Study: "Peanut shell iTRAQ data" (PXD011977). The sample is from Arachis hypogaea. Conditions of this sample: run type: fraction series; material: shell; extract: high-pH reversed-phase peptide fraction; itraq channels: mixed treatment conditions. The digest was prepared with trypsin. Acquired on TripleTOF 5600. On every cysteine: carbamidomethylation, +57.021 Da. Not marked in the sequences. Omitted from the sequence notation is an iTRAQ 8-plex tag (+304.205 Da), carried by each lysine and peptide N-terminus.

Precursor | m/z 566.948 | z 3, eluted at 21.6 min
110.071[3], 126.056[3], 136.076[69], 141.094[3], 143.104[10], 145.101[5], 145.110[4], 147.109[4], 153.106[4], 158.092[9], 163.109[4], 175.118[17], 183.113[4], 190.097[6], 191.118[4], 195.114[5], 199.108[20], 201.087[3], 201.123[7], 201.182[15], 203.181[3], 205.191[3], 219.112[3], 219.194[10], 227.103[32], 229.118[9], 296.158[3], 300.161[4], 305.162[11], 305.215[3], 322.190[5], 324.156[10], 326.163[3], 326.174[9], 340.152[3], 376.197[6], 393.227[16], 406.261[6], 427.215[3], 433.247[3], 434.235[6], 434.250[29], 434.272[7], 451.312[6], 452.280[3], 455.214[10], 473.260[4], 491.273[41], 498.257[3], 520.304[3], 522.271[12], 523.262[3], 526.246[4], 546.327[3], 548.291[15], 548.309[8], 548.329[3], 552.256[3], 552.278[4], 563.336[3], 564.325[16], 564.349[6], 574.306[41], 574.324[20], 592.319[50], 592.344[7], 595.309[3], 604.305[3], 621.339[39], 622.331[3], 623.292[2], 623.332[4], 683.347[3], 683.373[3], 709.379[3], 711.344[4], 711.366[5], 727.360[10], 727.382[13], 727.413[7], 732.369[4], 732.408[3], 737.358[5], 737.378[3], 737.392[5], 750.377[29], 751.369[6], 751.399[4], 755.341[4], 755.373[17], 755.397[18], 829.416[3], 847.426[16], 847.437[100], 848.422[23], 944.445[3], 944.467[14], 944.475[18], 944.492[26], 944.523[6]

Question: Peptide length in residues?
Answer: 12 residues long.

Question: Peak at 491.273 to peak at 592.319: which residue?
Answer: gap=101.046; residue=threonine (T); residue mass=101.048

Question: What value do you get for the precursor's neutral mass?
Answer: Mass (neutral) 1697.822 Da, computed as (m/z − 1.00728) × 3.

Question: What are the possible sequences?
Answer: EGTYPPEVEAFR (prob. 99%)

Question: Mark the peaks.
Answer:
imm. Y	136.08
y1-NH3	158.09
y1	175.12
int(AF-CO)	191.12
int(PP)	195.11
int(PE-CO)	199.11
int(EA)	201.09
int(EV-CO)	201.12
int(AF)	219.11
int(PE)	227.10
int(EV)	229.12
y2-NH3	305.16
y2	322.19
int(PPE)	324.16
y3-NH3	376.20
y3	393.23
a1	406.26
b1	434.25
int(PEVE)	455.21
b2-H2O	473.26
b2	491.27
y4	522.27
int(PEVEA)	526.25
a3	564.33
b3-H2O	574.31
b3	592.32
y5-NH3	604.31
y5	621.34
y6-H2O	732.37
b4-H2O	737.38
y6	750.38
b4	755.40
y7-H2O	829.42
y7	847.43
y8	944.48

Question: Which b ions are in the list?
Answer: b1, b2, b3 and b4.